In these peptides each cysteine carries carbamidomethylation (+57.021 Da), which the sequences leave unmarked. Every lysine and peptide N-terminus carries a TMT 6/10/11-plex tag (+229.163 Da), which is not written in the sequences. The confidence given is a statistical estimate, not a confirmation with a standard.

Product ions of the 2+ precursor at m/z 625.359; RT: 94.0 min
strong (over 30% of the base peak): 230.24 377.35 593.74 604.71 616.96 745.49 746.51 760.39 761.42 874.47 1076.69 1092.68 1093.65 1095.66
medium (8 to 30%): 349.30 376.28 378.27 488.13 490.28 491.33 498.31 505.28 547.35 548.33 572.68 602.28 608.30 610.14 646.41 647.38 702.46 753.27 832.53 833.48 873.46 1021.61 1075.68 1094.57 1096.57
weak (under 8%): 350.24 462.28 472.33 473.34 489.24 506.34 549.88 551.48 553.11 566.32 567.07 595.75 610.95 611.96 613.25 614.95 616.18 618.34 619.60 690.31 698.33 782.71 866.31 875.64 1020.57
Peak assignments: b1+ 377.35; b5+ 745.49; y7+ 760.39; y8+ 873.46; b8+ 1075.68; b2+ 490.28; b4+ 646.41; b3+ 547.35; a1+ 349.30; y4-NH3+ 488.13; b6+ 832.53; y4+ 505.28; b2-NH3+ 473.34; a4+ 618.34; a2+ 462.28; b2-H2O+ 472.33
Peptide call: FLGVVSQDR
Match probability: 99%
Alternative assignments: nothing close
PTMs: only the fixed ones | Molecular formula: C53[13C]4H93N14[15N]O16 | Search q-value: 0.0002 | Neutral mass: 1248.703 Da

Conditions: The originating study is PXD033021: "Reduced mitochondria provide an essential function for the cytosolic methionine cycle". Biological source: Paratrimastix pyriformis. Experimental condition: material: cells; tmt channels: differential centrifugation subcellular fractions (LOPIT). Digested with trypsin. Tandem mass spectra were obtained on Orbitrap Fusion by means of CID fragmentation. Fragment m/z values are accurate only to about 0.5.